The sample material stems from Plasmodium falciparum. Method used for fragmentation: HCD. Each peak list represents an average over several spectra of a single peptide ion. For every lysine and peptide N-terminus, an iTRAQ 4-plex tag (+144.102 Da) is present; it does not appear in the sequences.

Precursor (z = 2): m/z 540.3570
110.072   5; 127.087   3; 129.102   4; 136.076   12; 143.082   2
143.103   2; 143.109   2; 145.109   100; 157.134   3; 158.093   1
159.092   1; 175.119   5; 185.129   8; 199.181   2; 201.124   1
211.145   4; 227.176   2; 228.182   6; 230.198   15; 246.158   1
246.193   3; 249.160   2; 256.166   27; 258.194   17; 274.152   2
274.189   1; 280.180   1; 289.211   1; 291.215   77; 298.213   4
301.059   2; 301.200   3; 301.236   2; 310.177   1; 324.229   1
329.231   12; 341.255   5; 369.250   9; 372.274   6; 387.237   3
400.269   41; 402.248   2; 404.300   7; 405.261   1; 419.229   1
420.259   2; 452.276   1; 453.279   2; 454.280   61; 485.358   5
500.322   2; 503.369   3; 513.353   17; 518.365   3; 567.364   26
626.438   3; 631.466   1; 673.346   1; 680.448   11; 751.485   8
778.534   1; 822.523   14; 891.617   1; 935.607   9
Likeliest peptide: IAALLYK, probability 0.99
Chemical formula: C47[13C]6H90N10[15N]2O11 | Theoretical neutral mass: 1078.6994 Da | Order taken from the database: none
Assigned peaks:
110.072   5 = unknown; 127.087   3 = unknown; 129.102   4 = unknown; 136.076   12 = Y immonium; 143.082   2 = AA internal
143.103   2 = unknown; 143.109   2 = unknown; 145.109   100 = tag ion; 157.134   3 = AL-CO internal; 158.093   1 = unknown
159.092   1 = unknown; 175.119   5 = unknown; 185.129   8 = AL internal; 199.181   2 = LL-CO internal; 201.124   1 = unknown
211.145   4 = unknown; 227.176   2 = LL internal; 228.182   6 = unknown; 230.198   15 = a1; 246.158   1 = unknown
246.193   3 = unknown; 249.160   2 = unknown; 256.166   27 = AAL internal; 258.194   17 = b1; 274.152   2 = unknown
274.189   1 = y1-NH3; 280.180   1 = unknown; 289.211   1 = unknown; 291.215   77 = y1; 298.213   4 = ALL internal
301.059   2 = unknown; 301.200   3 = unknown; 301.236   2 = a2; 310.177   1 = unknown; 324.229   1 = unknown
329.231   12 = b2; 341.255   5 = unknown; 369.250   9 = AALL internal; 372.274   6 = a3; 387.237   3 = unknown
400.269   41 = b3; 402.248   2 = unknown; 404.300   7 = unknown; 405.261   1 = unknown; 419.229   1 = unknown
420.259   2 = unknown; 452.276   1 = unknown; 453.279   2 = unknown; 454.280   61 = y2; 485.358   5 = a4
500.322   2 = unknown; 503.369   3 = unknown; 513.353   17 = b4; 518.365   3 = unknown; 567.364   26 = y3
626.438   3 = b5; 631.466   1 = unknown; 673.346   1 = unknown; 680.448   11 = y4; 751.485   8 = y5
778.534   1 = unknown; 822.523   14 = y6; 891.617   1 = unknown; 935.607   9 = unknown